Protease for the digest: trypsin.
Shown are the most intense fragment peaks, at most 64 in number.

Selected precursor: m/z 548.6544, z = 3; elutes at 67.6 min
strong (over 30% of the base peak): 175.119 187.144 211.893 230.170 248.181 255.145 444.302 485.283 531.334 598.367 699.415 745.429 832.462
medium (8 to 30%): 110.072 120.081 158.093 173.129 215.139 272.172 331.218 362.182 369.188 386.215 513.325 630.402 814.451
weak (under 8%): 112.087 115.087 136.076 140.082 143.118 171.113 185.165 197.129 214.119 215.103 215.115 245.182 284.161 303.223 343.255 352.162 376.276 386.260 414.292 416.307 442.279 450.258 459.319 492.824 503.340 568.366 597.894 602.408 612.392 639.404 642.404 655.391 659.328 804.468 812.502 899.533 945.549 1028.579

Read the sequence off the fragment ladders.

The precursor ion (m/z 548.6544, charge 3+) has a neutral mass of 1642.941 Da.

The y-ion series, read from the C-terminus, with a start of 19.018 (water plus a proton):
y1 175.119: +156.101 = R
y2 272.172: +97.053 = P
y3 386.215: +114.043 = N
y4 485.283: +99.068 = V
y5 598.367: +113.084 = L/I
y6 699.415: +101.048 = T
y7 812.502: +113.087 = L/I
y8 899.533: +87.031 = S
Mass difference, last y ion to MH+: 744.42 = a gap of unknown composition

Reading the b ions from the N-terminus, with a proton (1.007) as the start:
b1 331.218: +330.211 = T with the terminal +229.16
b2 444.302: +113.084 = L/I
b3 531.334: +87.032 = S
b4 630.402: +99.068 = V
b5 745.429: +115.027 = D
b6 832.462: +87.033 = S
b7 945.549: +113.087 = L/I

The peptide comes out as [TMT6plex]-TISVDSITLVNPR, calculated mass 1642.946 Da. The ladders do not distinguish L from I.

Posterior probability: 0.99
Fragment annotation: y1 (175.12) | y2 (272.17) | y3 (386.22) | y4 (485.28) | y5 (598.37) | y6 (699.42) | y7 (812.50) | y8 (899.53) | b1 (331.22) | b2 (444.30) | b3 (531.33) | b4 (630.40) | b5 (745.43) | b6 (832.46) | b7 (945.55) | y1-NH3 (158.09) | y2-NH3 (255.15) | y3-NH3 (369.19) | b3-H2O (513.33) | b4-H2O (612.39) | b6-H2O (814.45) | b8-H2O (1028.58) | a1 (303.22) | a2 (416.31) | a3 (503.34) | a4 (602.41) | a6 (804.47) | int. IT-CO (187.14) | int. IT-H2O (197.13) | int. VN (214.12) | int. VD (215.10) | int. IT (215.14) | imm. R-NH3 (112.09) | tag ion (230.17)